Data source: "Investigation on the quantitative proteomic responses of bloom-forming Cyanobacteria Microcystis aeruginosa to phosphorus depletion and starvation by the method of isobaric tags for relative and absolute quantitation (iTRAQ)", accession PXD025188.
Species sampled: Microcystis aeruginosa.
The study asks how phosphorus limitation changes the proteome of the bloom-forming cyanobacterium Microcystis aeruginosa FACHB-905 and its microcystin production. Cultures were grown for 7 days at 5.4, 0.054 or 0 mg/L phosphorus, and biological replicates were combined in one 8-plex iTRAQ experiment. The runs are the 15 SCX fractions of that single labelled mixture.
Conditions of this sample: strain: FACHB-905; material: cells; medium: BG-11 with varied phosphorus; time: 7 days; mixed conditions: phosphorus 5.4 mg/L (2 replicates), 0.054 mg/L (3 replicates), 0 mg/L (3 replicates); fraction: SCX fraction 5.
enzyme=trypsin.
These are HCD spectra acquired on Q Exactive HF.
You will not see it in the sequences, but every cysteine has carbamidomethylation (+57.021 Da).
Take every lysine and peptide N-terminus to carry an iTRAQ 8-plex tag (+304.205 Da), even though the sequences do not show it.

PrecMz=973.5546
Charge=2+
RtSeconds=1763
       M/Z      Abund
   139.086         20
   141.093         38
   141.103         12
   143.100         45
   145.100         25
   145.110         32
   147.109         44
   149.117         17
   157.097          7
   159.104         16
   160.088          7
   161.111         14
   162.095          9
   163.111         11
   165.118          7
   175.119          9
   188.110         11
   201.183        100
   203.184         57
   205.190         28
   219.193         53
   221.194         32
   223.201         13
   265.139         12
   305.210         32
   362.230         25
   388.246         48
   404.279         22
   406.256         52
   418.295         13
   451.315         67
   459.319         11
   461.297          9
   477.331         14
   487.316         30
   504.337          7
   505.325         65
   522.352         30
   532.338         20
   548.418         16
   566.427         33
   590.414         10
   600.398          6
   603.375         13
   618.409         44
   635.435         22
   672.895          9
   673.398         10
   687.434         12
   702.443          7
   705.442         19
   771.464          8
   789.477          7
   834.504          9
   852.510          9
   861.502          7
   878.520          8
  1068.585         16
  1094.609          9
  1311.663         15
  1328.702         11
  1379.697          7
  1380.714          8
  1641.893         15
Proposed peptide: TVISFTDQDIAK
How sure: 99%
Competing matches: none
Modifications: only the fixed ones | Error: -1.8 ppm | Bond coverage: 9 of 11 | Source protein: DUF2555 domain-containing protein (MAE_27520, B0JJD2) | Observed mass: 1945.095 Da | Order not fixed by the main ion series: T6-D7, Q8-D9
Peak labels: 305.210 whole tag, 406.256 b1, 451.315 y1, 477.331 a2, 487.316 b2-H2O, 505.325 b2, 522.352 y2, 590.414 a3, 600.398 b3-H2O, 618.409 b3, 635.435 y3, 687.434 b4-H2O, 705.442 b4, 834.504 b5-H2O, 852.510 b5, 861.502 y5-NH3, 878.520 y5, 1068.585 b7, 1311.663 b9, 1328.702 y9